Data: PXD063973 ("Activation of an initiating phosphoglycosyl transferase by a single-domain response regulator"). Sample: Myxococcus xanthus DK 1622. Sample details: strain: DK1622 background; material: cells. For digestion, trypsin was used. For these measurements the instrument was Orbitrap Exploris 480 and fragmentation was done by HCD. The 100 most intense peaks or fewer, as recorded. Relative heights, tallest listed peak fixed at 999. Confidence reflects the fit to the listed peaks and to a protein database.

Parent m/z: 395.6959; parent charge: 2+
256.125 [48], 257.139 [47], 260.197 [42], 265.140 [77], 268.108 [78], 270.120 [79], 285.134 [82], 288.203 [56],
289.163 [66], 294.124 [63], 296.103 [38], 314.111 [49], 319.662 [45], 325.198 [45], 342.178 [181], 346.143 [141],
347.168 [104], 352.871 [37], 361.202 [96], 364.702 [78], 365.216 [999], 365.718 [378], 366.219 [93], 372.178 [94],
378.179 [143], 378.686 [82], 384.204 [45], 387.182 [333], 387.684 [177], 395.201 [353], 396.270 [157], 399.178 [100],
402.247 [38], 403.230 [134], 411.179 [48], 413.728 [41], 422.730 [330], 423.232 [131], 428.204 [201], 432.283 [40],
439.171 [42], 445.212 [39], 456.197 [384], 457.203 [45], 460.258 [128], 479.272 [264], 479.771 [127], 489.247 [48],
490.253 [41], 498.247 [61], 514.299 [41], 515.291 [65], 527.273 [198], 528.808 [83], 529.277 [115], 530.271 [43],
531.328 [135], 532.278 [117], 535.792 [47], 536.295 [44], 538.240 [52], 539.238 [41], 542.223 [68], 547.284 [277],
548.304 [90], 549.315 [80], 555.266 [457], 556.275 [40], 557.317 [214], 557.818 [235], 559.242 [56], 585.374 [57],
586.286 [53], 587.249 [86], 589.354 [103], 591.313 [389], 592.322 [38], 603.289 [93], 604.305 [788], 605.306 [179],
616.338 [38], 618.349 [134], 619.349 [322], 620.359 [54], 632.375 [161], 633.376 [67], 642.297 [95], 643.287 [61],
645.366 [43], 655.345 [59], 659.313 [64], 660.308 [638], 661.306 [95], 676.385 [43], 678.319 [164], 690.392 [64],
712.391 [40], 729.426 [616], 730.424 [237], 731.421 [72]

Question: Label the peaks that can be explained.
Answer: 347.168 = y3 +DGR, 547.284 = y5 +SL, 604.305 = y6 +G, 529.277 = y5-H2O, 265.140 = y5-H2O^2+, 387.182 = precursor-NH3^2+, 387.684 = precursor-NH3^2+ 13C, 605.306 = y6 13C

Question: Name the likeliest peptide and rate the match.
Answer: WGSLDGR
Confidence: 98%
Not ruled out: nothing close

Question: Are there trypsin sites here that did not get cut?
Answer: Zero missed sites.

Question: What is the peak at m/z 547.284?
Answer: Ion: y5. m/z: 547.284. Corresponds to the last 5 residues (SLDGR), charge 1+.

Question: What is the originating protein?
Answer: Aspartate carbamoyltransferase catalytic subunit (pyrB, Q1D6L9), residues 144 to 150.

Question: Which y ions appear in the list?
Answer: y3, y5 and y6.